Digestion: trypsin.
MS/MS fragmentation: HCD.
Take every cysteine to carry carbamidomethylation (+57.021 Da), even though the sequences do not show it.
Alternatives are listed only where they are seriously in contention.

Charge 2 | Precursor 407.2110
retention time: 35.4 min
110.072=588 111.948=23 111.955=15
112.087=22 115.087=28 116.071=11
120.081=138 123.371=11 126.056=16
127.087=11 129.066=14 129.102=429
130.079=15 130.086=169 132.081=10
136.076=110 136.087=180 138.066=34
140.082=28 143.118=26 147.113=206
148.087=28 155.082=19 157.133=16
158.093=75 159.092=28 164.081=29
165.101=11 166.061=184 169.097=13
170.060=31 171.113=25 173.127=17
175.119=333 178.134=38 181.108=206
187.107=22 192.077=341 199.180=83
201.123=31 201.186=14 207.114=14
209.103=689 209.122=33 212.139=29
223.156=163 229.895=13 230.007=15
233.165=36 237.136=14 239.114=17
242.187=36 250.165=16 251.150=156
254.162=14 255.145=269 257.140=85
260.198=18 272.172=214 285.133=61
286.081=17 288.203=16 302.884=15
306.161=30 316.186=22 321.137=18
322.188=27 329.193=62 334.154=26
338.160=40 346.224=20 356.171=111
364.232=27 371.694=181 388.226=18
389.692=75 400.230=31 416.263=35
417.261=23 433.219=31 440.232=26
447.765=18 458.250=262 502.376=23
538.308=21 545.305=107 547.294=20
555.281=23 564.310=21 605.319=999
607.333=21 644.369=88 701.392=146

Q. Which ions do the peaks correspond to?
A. 110.07: immonium H | 112.09: immonium R-NH3 | 120.08: immonium F | 158.09: y(1)-NH3+ | 159.09: immonium W | 175.12: y(1)+ | 181.11: a(2)+ | 209.10: b(2)+ | 254.16: y(2)-H2O+ | 255.15: y(2)-NH3+ | 257.14: internal HF-CO | 272.17: y(2)+ | 285.13: internal HF | 306.16: internal FW-CO | 334.15: internal FW | 338.16: b(3)-H2O+ | 356.17: b(3)+ | 371.69: y(5)++ | 458.25: y(3)+ | 605.32: y(4)+

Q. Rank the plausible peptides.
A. AHFWPR
Assignment confidence: 98%

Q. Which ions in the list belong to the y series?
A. y1, y2, y3, y4 and y5.

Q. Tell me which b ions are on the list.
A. b2 and b3.

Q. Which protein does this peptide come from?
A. Inactive glycosyltransferase 25 family member 3 (CERCAM, Q5T4B2), residues 517 to 522.